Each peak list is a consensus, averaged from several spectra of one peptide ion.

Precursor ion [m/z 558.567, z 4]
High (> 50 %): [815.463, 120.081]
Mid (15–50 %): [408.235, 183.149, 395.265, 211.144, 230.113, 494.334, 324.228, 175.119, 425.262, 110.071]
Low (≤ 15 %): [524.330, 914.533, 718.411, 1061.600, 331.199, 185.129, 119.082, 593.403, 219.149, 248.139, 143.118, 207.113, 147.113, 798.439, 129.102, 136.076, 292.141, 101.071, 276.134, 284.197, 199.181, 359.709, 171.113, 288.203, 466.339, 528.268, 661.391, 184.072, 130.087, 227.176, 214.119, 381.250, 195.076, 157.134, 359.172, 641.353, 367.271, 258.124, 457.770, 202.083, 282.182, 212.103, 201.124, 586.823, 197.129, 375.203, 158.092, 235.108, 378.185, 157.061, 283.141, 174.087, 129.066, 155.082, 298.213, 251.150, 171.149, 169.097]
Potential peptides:
1) PIIAVVNSFTQFVPGHVHLR 0.99
PTMs: none
Molecular formula: C105H163N29O25
Theoretical neutral mass: 2230.2375 Da
From protein: Dihydroxy-acid dehydratase (ilvD, P05791)
Residues: 35-54
Protein's organism: Escherichia coli
Fragment assignments:
Imm-Q	101.071
Imm-H	110.071
Imm-F	120.081
internal AV-CO	143.118
internal PG	155.082
internal IA-CO	157.134
y1-NH3+	158.092
internal AV	171.113
internal NS-CO	174.087
y1+	175.119
a2+	183.149
internal NS-H2O	184.072
internal IA	185.129
internal VP	197.129
internal II-CO	199.181
internal NS	202.083
internal SF-CO	207.113
b2+	211.144
internal TQ-H2O	212.103
internal VN	214.119
internal II	227.176
internal TQ	230.113
internal SF	235.108
internal QF-CO	248.139
internal HL	251.150
internal QF	276.134
internal IAV	284.197
y2+	288.203
internal PGH	292.141
internal IIA	298.213
b3+	324.228
y5++	331.199
y6++	359.709
a4+	367.271
internal QFV	375.203
b4+	395.265
y7++	408.235
y3+	425.262
y8++	457.770
a5+	466.339
b5+	494.334
y4+	524.330
internal PGHVH	528.268
y10-NH3++	586.823
b6+	593.403
internal PGHVHL	641.353
y5+	661.391
y6+	718.411
y7-NH3+	798.439
y7+	815.463
y8+	914.533
y9+	1061.600

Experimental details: Sample from Escherichia coli. Method used for fragmentation: HCD.